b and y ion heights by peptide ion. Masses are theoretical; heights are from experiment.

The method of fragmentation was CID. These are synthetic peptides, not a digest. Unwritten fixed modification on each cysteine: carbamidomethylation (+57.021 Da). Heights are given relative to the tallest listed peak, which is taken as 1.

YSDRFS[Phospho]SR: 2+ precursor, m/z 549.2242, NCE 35
175.119|0.08 (y1)
251.103|0.02 (b2)
262.151|1.00 (y2)
288.613|0.01 (y4^2)
366.130|0.24 (b3)
418.652|0.05 (b6^2)
424.177|0.09 (y6^2)
429.149|0.18 (y3)
462.168|0.04 (b7^2)
467.693|0.15 (y7^2)
522.231|0.26 (b4)
576.218|0.05 (y4)
669.299|0.22 (b5)
732.319|0.06 (y5)
836.297|0.13 (b6)
847.346|0.05 (y6)
923.329|0.04 (b7)
934.378|0.02 (y7)

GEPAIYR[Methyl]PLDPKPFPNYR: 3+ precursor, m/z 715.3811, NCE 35
397.203|0.05 (y6^2)
461.251|0.02 (y7^2)
468.245|0.01 (b5)
509.777|1.00 (y8^2)
549.278|0.06 (y4)
672.359|0.02 (y11^2)
676.372|0.01 (b12^2)
696.346|0.03 (y5)
793.399|0.78 (y6)
801.425|0.02 (b7)
838.949|0.05 (y13^2)
895.491|0.03 (y14^2)
931.010|0.02 (y15^2)
979.536|0.09 (y16^2)
1018.547|0.02 (y8)
1126.589|0.75 (b10)

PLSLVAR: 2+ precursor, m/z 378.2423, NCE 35
175.119|0.02 (y1)
211.144|0.24 (b2)
246.156|0.03 (y2)
298.176|0.06 (b3)
345.224|0.10 (y3)
411.260|0.02 (b4)
458.309|0.26 (y4)
510.329|0.02 (b5)
545.341|1.00 (y5)
658.425|0.12 (y6)